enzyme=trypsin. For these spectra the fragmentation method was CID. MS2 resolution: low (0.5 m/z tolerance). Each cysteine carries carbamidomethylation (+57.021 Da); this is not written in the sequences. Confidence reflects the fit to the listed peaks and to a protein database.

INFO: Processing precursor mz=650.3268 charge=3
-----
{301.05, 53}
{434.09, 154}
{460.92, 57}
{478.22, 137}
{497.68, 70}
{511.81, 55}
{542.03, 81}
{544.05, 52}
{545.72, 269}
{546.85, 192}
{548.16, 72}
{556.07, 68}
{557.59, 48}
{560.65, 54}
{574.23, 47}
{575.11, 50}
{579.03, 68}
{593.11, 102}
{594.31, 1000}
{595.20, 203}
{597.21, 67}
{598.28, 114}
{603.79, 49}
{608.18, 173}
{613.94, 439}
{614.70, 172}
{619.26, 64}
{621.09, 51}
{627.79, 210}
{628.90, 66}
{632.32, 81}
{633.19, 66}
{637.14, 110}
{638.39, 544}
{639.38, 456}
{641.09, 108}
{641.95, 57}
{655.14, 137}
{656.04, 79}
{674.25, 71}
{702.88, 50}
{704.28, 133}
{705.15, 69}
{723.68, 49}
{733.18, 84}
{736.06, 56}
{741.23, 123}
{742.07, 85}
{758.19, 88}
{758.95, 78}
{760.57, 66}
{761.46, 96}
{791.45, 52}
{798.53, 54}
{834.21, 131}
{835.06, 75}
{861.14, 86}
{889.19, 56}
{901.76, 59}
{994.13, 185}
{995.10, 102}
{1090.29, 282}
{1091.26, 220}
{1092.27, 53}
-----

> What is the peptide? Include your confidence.
VNSQLISNVCTDALSAEK
Confidence: near certain, 99%

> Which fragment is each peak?
y4: 434.09
y7: 733.18
y8: 834.21
y9: 994.13
y9 2+: 497.68
y13 2+: 704.28
b3: 301.05
b5: 542.03
b6: 655.14
b9 2+: 478.22
b14 2+: 758.19
b17 2+: 901.76
b6-H2O: 637.14
y8 iso1: 835.06
y9 iso1: 995.10

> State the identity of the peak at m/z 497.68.
Assignment for m/z 497.68: y9 2+, i.e. the last 9 residues (CTDALSAEK), charge 2+.

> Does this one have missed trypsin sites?
None present.

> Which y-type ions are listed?
y4, y7, y8, y9 and y13.